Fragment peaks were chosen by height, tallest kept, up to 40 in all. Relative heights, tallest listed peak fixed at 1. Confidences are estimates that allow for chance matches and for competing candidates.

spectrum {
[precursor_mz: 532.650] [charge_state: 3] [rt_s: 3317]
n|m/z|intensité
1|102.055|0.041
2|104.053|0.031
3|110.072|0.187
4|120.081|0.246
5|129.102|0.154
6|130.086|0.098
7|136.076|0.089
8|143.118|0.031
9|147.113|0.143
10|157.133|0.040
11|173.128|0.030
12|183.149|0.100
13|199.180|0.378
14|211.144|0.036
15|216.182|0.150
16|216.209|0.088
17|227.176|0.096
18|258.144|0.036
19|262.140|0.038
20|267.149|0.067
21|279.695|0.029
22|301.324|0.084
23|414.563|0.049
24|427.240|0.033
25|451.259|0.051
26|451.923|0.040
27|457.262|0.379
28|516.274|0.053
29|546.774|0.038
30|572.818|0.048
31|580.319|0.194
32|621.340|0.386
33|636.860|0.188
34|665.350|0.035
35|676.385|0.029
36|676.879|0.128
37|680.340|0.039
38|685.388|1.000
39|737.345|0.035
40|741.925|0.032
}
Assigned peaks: y1-H2O = 129.102 | y1-NH3 = 130.086 | y1 = 147.113 | int LP-CO = 183.149 | a2 = 199.180 | int LP = 211.144 | b2 = 227.176 | y11^3 = 457.262 | y9^2 = 580.319 | y10^2 = 636.860 | y11-H2O^2 = 676.385 | y11-NH3^2 = 676.879 | y11^2 = 685.388 | y12^2 = 741.925
Putative IDs:
- LLPLTQRWPRTSK (high, 90%)
PTMs: none; Explained intensity: 60%; Backbone bonds with an ion: 5 of 12; Organism: Mus musculus; Stretches of unproven order: T5-S12

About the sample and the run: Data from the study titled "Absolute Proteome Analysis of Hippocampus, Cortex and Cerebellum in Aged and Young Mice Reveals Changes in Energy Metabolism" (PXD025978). This one is from Mus musculus. The sample: strain: C57BL/10J; extract: SDS lysate, MED FASP LysC and trypsin digest. Digestion enzyme: trypsin. Spectra were acquired by HCD fragmentation; the instrument was Q Exactive HF.